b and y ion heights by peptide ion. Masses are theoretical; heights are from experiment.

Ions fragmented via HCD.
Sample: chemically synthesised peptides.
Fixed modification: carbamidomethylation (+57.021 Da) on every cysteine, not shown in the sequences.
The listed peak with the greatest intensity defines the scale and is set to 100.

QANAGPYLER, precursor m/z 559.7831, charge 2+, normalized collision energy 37
175.119	73	y1
200.103	22	b2
304.162	18	y2
314.146	9	b3
339.184	25	y5++
367.695	2	y6++
385.183	1	b4
417.246	26	y3
580.309	21	y4
677.362	77	y5
734.383	100	y6
805.420	42	y7
815.405	6	b8
919.463	64	y8
990.500	17	y9

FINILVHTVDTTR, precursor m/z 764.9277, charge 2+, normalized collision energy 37
175.119	17	y1
261.160	47	b2
276.167	4	y2
375.203	100	b3
377.214	45	y3
415.212	13	y7++
464.746	4	y8++
488.287	22	b4
492.241	11	y4
521.288	5	y9++
577.830	2	y10++
591.310	13	y5
601.371	5	b5
634.852	3	y11++
691.394	1	y12++
692.357	35	y6
700.439	1	b6
829.416	98	y7
928.485	82	y8
1041.569	67	y9
1154.653	16	y10
1268.696	27	y11

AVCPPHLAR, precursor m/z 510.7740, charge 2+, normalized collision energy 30
171.113	13	b2
175.119	18	y1
246.156	2	y2
248.653	3	y4++
297.180	12	y5++
331.143	13	b3
345.706	42	y6++
359.240	2	y3
425.721	38	y7++
496.299	3	y4
593.352	31	y5
690.405	100	y6
850.435	39	y7

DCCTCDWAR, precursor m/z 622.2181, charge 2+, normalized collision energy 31
175.119	18	y1
246.156	19	y2
276.065	40	b2
432.235	35	y3
436.096	6	b3
484.689	6	y7++
537.143	5	b4
547.262	21	y4
564.705	4	y8++
707.293	52	y5
808.341	81	y6
968.371	100	y7

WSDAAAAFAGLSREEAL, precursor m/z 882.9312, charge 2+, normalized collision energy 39
132.102	18	y1
389.146	59	b3
617.325	16	y5
704.357	26	y6
817.441	18	y7
874.463	79	y8
945.500	85	y9
1092.568	100	y10
1163.605	92	y11
1234.643	97	y12
1305.680	48	y13
1376.717	27	y14
1491.744	18	y15
1578.776	18	y16

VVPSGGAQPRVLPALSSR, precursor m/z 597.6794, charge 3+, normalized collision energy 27
175.119	1	y1
199.144	11	b2
315.682	1	y6++
462.267	1	y4
497.272	1	b6
548.335	2	y10++
568.309	1	b7
612.365	1	y11++
630.357	2	y6
647.883	1	y12++
665.385	1	b14++
676.394	2	y13++
696.367	1	b8
704.905	26	y14++
748.421	36	y15++
796.947	100	y16++
846.481	1	y17++

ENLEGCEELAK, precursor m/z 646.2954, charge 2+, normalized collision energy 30
147.113	12	y1
218.150	11	y2
244.093	38	b2
331.234	7	y3
357.177	8	b3
460.277	7	y4
468.211	3	y8++
524.753	7	y9++
581.774	3	y10++
589.319	10	y5
749.350	11	y6
806.371	100	y7
935.414	52	y8
1048.498	24	y9

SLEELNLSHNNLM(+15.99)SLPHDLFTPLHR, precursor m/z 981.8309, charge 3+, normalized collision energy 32
175.119	28	y1
201.123	33	b2
312.178	5	y2
330.166	23	b3
459.209	30	b4
499.775	1	y8++
522.315	36	y4
568.304	20	y9++
572.293	12	b5
616.830	71	y10++
623.362	22	y5
626.302	7	b11++
673.372	7	y11++
682.844	6	b12++
686.336	8	b6
716.888	3	y12++
756.362	5	b13++
770.431	34	y6
790.406	4	y13++
799.420	11	b7
799.878	2	b14++
846.948	3	y14++
883.515	42	y7
886.452	3	b8
903.970	2	y15++
973.475	3	b17++
998.542	45	y8
1023.511	4	b9
1029.521	19	y17++
1030.989	6	b18++
1073.036	23	y18++
1087.531	3	b19++
1129.579	10	y19++
1135.601	20	y9
1137.553	7	b10
1161.065	2	b20++
1186.600	10	y20++
1232.653	100	y10
1243.142	6	y21++
1251.596	9	b11
1307.663	5	y22++
1316.657	2	b23++
1364.680	9	b12
1372.185	3	y23++
1385.187	1	b24++
1432.770	8	y12
1511.716	4	b13
1579.805	3	y13
1598.748	2	b14
1711.832	7	b15

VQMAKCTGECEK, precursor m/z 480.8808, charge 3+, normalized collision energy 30
147.113	25	y1
228.134	42	b2
276.155	4	y2
436.186	21	y3
506.215	44	y8++
541.734	38	y9++
565.229	6	y4
607.254	100	y10++
622.250	33	y5
671.283	26	y11++
723.298	39	y6
883.328	66	y7
1011.423	17	y8
1082.460	16	y9

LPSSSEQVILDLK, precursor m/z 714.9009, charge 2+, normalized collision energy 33
147.113	42	y1
211.144	20	b2
260.197	80	y2
298.176	7	b3
375.224	21	y3
385.208	4	b4
488.308	23	y4
601.283	3	b6
601.392	19	y5
609.832	2	y11++
658.359	100	y12++
700.460	13	y6
729.341	4	b7
941.494	15	b9
957.562	12	y8
1044.594	19	y9
1054.578	2	b10
1131.626	23	y10
1169.605	13	b11
1218.658	43	y11
1282.689	2	b12
1315.710	9	y12

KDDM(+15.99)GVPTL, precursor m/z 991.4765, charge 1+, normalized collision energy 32
233.150	3	y2
244.129	11	b2
330.202	26	y3
359.156	10	b3
429.271	2	y4
506.192	15	b4
563.213	11	b5
662.281	100	b6
759.334	2	b7
860.382	7	b8

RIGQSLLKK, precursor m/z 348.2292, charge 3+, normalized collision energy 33
147.113	100	y1
164.111	7	b3++
270.192	47	b2
275.208	75	y2
327.214	81	b3
388.292	59	y3
455.272	58	b4
501.376	17	y4
542.305	44	b5
588.408	10	y5

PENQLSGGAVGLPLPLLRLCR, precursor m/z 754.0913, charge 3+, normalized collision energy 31
175.119	3	y1
227.103	20	b2
341.146	15	b3
448.234	1	y3
464.281	3	y7++
469.204	22	b4
569.350	10	y9++
582.288	13	b5
625.892	2	y10++
654.403	14	y11++
669.320	3	b6
703.937	9	y12++
739.455	6	y13++
767.966	13	y14++
796.477	39	y15++
839.993	100	y16++
854.400	1	b9
896.535	39	y17++
927.556	1	y7
953.469	1	b10
960.564	11	y18++
1010.490	1	b11
1017.586	26	y19++
1082.107	9	y20++
1123.574	1	b12
1137.693	2	y9